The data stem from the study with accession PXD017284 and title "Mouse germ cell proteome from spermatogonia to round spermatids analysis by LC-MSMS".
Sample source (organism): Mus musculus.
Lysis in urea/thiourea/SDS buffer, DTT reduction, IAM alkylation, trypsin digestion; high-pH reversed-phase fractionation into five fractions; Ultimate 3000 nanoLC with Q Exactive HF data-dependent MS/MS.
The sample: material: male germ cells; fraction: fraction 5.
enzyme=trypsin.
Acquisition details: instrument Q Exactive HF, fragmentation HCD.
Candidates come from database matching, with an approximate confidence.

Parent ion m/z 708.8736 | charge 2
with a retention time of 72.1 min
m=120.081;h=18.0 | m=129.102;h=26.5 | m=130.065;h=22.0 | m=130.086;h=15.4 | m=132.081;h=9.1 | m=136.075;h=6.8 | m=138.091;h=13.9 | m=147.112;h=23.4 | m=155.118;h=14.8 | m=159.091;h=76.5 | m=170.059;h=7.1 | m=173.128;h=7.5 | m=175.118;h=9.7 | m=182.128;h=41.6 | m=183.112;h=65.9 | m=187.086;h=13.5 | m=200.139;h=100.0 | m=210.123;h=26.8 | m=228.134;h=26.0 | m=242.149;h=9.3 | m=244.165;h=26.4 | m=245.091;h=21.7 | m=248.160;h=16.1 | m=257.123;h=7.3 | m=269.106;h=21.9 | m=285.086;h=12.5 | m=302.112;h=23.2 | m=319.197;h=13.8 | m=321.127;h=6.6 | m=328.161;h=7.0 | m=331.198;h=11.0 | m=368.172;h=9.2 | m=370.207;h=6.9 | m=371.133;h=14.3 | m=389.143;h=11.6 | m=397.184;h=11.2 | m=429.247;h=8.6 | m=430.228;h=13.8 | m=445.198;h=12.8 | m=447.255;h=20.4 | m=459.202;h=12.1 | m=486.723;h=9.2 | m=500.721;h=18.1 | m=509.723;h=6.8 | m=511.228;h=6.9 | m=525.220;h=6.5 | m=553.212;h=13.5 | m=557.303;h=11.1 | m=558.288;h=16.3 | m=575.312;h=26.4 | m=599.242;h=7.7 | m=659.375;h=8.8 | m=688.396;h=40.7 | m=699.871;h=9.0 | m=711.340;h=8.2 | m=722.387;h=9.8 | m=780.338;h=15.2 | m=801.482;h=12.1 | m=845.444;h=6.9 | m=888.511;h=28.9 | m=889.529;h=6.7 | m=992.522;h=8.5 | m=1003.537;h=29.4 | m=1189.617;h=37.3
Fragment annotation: y(1) +K = 147.11, y(2) +T = 248.16, y(3) +A = 319.20, y(4) +Q = 447.26, y(5) +Q = 575.31, y(6) +I = 688.40, y(7) +I = 801.48, y(8) +S = 888.51, y(9) +D = 1003.54, y(10) +W = 1189.62, b(2) +QV = 228.13, y(1)-H2O = 129.10, y(1)-NH3 = 130.09, y(4)-H2O = 429.25, y(4)-NH3 = 430.23, y(5)-H2O = 557.30, y(5)-NH3 = 558.29, b(2)-H2O = 210.12, b(3)-NH3 = 397.18, b(4)-H2O = 511.23, b(5)-NH3 = 599.24, b(6)-H2O = 711.34, a(2) = 200.14, precursor-H2O++ = 699.87, internal-IQ = 242.15, internal-QQ = 257.12, internal-WD = 302.11, internal-QQA = 328.16, internal-IQQ = 370.21, internal-WDS-H2O = 371.13, internal-WDS = 389.14, immonium W = 159.09
Ranking:
  QVWDSIIQQATK (very high, 99%)
PTMs: none
Elemental formula: C63H101N17O20
Monoisotopic mass: 1415.7409 Da
Precursor error: -5.8 ppm
Bond coverage: 10 of 11
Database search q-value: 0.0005
From protein: Exportin-1 (Xpo1, Q6P5F9)
Protein's organism: Mus musculus